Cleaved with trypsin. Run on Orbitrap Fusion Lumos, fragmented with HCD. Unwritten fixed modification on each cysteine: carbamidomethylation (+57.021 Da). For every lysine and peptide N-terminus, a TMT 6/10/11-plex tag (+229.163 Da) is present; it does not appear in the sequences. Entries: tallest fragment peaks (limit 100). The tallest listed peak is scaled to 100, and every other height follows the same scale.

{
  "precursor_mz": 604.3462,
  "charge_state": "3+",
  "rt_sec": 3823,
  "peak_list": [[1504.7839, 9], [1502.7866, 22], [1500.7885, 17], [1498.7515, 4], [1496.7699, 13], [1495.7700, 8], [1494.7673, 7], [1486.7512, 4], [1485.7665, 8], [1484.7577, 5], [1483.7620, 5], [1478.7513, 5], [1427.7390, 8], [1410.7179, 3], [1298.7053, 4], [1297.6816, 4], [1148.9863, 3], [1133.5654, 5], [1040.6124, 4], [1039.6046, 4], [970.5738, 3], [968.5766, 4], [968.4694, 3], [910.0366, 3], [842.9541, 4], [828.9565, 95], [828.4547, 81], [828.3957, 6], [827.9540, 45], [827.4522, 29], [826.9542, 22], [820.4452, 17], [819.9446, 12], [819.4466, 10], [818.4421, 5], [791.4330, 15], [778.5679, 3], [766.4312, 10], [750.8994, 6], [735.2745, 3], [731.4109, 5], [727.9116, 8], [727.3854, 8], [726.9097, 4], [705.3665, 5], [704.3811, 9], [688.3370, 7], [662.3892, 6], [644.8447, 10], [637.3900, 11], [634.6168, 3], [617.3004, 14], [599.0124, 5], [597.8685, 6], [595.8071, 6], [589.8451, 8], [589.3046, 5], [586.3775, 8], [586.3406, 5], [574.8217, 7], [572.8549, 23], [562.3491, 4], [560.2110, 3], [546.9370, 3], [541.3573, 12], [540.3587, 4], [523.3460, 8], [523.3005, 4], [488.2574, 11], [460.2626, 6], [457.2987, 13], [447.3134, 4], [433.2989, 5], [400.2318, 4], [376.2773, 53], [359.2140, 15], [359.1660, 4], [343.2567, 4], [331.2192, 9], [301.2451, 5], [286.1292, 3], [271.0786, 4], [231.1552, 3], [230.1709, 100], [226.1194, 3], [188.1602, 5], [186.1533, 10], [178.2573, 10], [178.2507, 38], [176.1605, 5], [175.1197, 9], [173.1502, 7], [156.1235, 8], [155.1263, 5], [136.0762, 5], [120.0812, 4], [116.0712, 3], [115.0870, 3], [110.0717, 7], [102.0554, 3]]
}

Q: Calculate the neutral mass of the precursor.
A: Take the m/z, subtract 1.00728, multiply what remains by 3, and you get 1810.017 Da.

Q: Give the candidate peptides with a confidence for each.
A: EEEAKENFK
Confidence: near certain
Alternatives: none in contention

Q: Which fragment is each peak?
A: 102.0554 imm(E) | 120.0812 imm(F) | 230.1709 tag ion | 331.2192 a1 | 359.2140 b1 | 376.2773 y1 | 460.2626 a2 | 488.2574 b2 | 523.3005 b5 2+ | 523.3460 y2 | 562.3491 y5 2+ | 589.3046 a3 | 597.8685 y6 2+ | 617.3004 b3 | 637.3900 y3 | 644.8447 b7 2+ | 662.3892 y7 2+ | 688.3370 b4 | 726.9097 y8 2+ | 766.4312 y4

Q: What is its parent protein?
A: TRAP dicarboxylate transporter, DctP subunit (Dhaf_4633, B8FXN3), residues 291 to 299.

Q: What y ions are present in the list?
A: y1, y2, y3, y4, y5, y6, y7 and y8.

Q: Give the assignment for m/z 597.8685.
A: What appears at m/z 597.8685 is y6 2+, namely the last 6 residues (AKENFK), charge 2+.